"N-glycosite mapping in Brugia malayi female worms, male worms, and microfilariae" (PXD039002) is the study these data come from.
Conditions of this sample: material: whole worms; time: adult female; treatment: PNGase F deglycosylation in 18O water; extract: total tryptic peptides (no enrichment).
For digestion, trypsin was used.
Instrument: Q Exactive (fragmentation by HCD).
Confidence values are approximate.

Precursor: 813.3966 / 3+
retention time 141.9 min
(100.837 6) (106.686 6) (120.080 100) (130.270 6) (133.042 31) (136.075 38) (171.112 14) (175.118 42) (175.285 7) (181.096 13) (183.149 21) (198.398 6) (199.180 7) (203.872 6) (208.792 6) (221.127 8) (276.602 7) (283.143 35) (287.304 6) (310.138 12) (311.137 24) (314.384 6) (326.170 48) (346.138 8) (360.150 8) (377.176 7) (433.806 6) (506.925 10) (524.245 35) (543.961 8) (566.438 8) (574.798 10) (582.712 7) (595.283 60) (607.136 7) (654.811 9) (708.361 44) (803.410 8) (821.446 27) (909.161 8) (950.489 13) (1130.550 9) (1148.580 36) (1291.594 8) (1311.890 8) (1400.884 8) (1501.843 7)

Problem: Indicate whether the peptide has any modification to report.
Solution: Yes. Mods: carbamidomethylation on C10.

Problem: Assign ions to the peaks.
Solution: y1 +R = 175.118 | y3 +SD = 377.176 | y4 +F = 524.245 | y5 +A = 595.283 | y6 +I = 708.361 | y7 +I = 821.446 | y8 +E = 950.489 | y10 +PT = 1148.580 | y10(2+) = 574.798 | y11(2+) +C(cam) = 654.811 | b2 +FY = 311.137 | b9 = 1130.550 | y3-NH3 = 360.150 | y11-NH3 = 1291.594 | a2 = 283.143 | int PLD = 326.170 | imm. F = 120.080 | imm. C(cam) = 133.042 | imm. Y = 136.075

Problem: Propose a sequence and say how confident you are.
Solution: FYPLDFTFVC(cam)PTEIIAFSDR (confidence 99%)

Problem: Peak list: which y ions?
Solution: y1, y3, y4, y5, y6, y7, y8, y10 and y11.